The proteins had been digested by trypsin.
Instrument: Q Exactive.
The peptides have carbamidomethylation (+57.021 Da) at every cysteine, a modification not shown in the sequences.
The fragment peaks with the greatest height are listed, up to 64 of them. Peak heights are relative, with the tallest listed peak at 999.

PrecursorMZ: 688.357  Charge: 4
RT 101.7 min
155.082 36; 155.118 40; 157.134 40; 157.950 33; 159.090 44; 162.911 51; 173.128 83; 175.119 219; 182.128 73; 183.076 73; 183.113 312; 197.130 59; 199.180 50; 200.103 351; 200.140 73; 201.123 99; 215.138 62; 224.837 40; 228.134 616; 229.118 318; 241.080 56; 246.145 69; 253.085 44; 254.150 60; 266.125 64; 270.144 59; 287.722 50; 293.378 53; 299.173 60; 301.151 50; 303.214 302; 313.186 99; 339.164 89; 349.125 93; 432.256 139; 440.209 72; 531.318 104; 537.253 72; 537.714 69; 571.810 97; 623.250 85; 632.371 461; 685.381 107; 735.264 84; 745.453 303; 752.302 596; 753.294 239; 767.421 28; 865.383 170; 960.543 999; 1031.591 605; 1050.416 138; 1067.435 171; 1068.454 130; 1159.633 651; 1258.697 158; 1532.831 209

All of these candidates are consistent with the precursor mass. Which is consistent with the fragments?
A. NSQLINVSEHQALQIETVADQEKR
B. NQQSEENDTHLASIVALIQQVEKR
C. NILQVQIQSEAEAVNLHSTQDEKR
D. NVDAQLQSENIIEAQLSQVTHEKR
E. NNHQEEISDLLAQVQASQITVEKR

Option: E; peptide: NNHQEEISDLLAQVQASQITVEKR.

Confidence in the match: 99%
Assignments: 175.12 = y1, 303.21 = y2, 432.26 = y3, 531.32 = y4, 632.37 = y5, 745.45 = y6, 960.54 = y8, 1031.59 = y9, 1159.63 = y10, 1258.70 = y11, 623.25 = b5, 752.30 = b6, 865.38 = b7, 1067.44 = b9, 571.81 = y10-17^2, 685.38 = y12-17^2, 349.13 = b3-17, 735.26 = b6-17, 1050.42 = b9-17, 173.13 = int. IS-28, 183.11 = int. IS-18, 197.13 = int. IT-18, 200.10 = int. AQ, 200.14 = int. QV-28, 201.12 = int. IS, 215.14 = int. IT, 228.13 = int. QV, 229.12 = int. DL, 266.13 = int. HQ, 299.17 = int. AQV, 313.19 = int. LAQ